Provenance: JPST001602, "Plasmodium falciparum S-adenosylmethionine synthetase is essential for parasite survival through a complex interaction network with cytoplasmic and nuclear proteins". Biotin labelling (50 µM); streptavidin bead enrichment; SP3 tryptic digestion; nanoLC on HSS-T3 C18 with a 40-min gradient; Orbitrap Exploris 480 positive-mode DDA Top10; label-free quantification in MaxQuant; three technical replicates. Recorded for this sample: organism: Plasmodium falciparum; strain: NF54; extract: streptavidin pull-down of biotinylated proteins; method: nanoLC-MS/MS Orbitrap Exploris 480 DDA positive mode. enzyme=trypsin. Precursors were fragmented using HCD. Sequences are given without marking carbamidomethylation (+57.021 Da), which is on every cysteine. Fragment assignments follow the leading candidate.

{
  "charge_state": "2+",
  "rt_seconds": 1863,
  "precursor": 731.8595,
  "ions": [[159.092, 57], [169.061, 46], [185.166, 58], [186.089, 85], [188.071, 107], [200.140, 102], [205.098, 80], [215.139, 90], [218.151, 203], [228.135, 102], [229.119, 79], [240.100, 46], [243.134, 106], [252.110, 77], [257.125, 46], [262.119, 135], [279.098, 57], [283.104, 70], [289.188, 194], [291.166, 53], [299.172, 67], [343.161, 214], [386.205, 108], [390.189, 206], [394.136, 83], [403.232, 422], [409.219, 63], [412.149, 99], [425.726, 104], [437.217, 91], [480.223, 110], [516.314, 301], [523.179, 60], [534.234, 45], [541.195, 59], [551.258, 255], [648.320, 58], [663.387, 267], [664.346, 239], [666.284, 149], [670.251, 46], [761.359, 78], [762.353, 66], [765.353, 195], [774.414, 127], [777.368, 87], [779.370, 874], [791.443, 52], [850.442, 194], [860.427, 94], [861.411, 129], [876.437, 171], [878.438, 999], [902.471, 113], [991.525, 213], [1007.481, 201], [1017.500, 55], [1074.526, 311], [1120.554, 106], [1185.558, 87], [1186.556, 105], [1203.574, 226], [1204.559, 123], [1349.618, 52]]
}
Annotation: 291.166 [y3], 648.320 [y6], 777.368 [y7], 876.437 [y8], 1007.481 [y9], 1120.554 [y10], 1349.618 [y12], 229.119 [b2], 343.161 [b3]
Top candidate: IDNLMVEELDGSK
How sure: 0.90
Molecular formula: C61H103N15O24S
Calculated monoisotopic mass: 1461.7021 Da
Precursor error: +1.6 ppm
Share of listed intensity explained: 11%
Cleavages seen: 8 of 12
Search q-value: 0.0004
Residues the ladder does not order: E8-D10, G11-K13